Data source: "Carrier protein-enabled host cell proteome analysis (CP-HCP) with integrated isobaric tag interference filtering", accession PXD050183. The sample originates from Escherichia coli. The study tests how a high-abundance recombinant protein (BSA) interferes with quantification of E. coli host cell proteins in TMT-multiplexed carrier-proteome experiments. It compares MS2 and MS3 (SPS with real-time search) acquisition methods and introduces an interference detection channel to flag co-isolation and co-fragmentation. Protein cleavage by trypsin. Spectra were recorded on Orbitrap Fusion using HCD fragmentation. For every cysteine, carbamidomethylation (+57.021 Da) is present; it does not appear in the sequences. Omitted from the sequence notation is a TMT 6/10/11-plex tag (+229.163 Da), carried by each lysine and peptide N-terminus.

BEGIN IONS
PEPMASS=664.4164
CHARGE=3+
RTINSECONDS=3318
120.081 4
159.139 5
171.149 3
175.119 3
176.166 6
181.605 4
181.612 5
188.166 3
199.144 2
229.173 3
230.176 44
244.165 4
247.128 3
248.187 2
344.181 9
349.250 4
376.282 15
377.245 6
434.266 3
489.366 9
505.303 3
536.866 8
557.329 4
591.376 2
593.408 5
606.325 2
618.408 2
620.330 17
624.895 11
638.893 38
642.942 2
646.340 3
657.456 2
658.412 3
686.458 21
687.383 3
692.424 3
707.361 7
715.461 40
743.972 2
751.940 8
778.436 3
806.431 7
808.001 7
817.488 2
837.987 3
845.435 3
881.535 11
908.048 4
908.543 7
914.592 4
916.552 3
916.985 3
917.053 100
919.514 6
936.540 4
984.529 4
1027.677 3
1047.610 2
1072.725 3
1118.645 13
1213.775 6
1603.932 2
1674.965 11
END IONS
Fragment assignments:
376.28 → y1
489.37 → y2
618.41 → y3
715.46 → y4
1072.73 → y5
536.87 → y5++
593.41 → y6++
642.94 → y7++
686.46 → y8++
743.97 → y9++
808.00 → y11++
377.25 → b1
434.27 → b2
505.30 → b3
620.33 → b4
707.36 → b5
806.43 → b6
919.51 → b7
638.89 → b8++
751.94 → b10++
349.25 → a1
778.44 → a6
658.41 → precursor-H2O+++
657.46 → SVLK internal
120.08 → Imm-F
Candidates, best first: {"FGAN[Deamidated]SVLKPEIK": "99%"}
Modifications: deamidation on N4
Explained intensity: 42%
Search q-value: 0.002
From protein: Aerobic glycerol-3-phosphate dehydrogenase (glpD, P13035)
Location: 125-136
Protein's organism: Escherichia coli
Observed mass: 1990.227 Da